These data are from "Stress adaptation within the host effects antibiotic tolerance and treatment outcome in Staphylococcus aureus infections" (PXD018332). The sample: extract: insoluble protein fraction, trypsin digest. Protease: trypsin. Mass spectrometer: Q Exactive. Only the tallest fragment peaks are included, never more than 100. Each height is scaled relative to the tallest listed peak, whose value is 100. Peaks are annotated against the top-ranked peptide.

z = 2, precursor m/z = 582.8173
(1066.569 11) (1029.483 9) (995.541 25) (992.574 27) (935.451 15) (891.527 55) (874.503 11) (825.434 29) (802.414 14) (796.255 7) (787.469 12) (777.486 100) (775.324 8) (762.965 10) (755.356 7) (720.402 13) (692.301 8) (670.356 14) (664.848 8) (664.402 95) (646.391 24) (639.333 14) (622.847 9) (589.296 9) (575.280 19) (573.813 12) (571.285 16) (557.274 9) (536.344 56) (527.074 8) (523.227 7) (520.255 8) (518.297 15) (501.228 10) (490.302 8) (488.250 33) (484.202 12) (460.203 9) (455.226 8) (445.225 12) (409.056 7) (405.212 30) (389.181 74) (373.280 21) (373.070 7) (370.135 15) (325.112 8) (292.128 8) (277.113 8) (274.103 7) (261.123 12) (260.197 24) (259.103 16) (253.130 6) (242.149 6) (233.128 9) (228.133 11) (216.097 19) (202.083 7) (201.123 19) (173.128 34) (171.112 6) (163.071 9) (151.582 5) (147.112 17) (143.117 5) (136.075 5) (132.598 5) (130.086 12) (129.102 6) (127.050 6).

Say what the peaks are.
- y1, 147.112
- y2, 260.197
- y3, 373.280
- y4, 536.344
- y5, 664.402
- y6, 777.486
- y7, 891.527
- y8, 992.574
- b3, 274.103
- b5, 501.228
- y1-H2O, 129.102
- y1-NH3, 130.086
- y7-NH3, 874.503
- b4-H2O, 370.135
- b5-NH3, 484.202
- b7-NH3, 775.324
- prec-H2O²⁺, 573.813
- internal TN, 216.097
- internal NI, 228.133
- internal IQ, 242.149
- internal QY, 292.128
- internal IQY, 405.212
- internal IQYL, 518.297
- imm(Y), 136.075

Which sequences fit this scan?
GDTNIQYLLK
Conf.: high

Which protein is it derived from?
Thymidylate synthase (thyA, P0A0M5), residues 70 to 79; it is shared, with other genes numbering 5.